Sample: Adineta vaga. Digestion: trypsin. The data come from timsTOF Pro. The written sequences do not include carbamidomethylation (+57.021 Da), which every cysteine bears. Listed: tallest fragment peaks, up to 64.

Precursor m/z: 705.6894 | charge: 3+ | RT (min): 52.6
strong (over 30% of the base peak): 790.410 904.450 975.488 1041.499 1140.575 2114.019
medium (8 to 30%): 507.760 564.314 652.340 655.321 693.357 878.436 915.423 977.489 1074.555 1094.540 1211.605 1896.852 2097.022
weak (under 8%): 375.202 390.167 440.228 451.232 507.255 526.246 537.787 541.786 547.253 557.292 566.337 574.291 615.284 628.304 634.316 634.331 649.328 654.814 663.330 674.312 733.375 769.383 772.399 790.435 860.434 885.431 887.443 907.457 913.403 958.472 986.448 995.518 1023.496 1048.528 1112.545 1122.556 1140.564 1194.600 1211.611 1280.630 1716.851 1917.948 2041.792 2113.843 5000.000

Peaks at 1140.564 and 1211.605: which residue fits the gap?
For a gap of 71.041, the match is alanine (A), with residue mass 71.037.

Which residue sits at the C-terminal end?
Arginine, written R.

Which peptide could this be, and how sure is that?
1. KHEGSLPEYVANPELFER | confident

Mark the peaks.
375.202: b7(2+)
390.167: internal PEY
451.232: y3
537.787: y9(2+)
564.314: y4
574.291: y15(3+)
634.331: b6-H2O
652.340: b6
654.814: b12-NH3(2+)
663.330: b12(2+)
674.312: internal PEYVAN
693.357: y5
772.399: y6-H2O
790.410: y6
860.434: b8-H2O
878.436: b8
904.450: y7
958.472: y8-NH3
975.488: y8
1023.496: b9-H2O
1041.499: b9
1074.555: y9
1122.556: b10-H2O
1140.564: b10
1211.605: b11